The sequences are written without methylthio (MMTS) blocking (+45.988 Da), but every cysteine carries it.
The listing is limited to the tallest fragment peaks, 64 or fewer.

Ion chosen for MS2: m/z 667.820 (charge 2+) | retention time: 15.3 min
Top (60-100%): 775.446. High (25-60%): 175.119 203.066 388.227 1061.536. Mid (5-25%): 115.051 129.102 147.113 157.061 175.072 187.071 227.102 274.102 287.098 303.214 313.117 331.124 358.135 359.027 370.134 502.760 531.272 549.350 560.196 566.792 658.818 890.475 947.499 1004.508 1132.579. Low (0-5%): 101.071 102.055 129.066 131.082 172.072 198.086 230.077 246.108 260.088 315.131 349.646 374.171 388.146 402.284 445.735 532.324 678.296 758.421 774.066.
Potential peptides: {"SDAGGGDPEFVKR": "near certain"}
PTMs: none
Monoisotopic mass: 1333.6262 Da
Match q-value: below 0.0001
Protein's organism: Diaphorina citri
Order not fixed by the main ion series: S1-D2, P8-E9
Peak annotations: 175.119 y1, 303.214 y2, 402.284 y3, 549.350 y4, 775.446 y6, 388.227 y6++, 890.475 y7, 445.735 y7++, 947.499 y8, 1004.508 y9, 502.760 y9++, 1061.536 y10, 531.272 y10++, 1132.579 y11, 566.792 y11++, 203.066 b2, 274.102 b3, 331.124 b4, 388.146 b5, 560.196 b7, 532.324 y4-NH3, 758.421 y6-NH3, 313.117 b4-H2O, 370.134 b5-H2O, 175.072 a2, 246.108 a3, 658.818 precursor-H2O++, 101.071 AG-CO internal, 115.051 GG internal, 129.066 AG internal, 172.072 GGG internal, 187.071 DA internal, 227.102 PE internal, 230.077 GGD internal, 287.098 GGGD internal, 374.171 PEF internal, 102.055 imm E

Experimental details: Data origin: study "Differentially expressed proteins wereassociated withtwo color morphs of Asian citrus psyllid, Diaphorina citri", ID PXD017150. Source species: Diaphorina citri. enzyme=trypsin. Spectra from Q Exactive.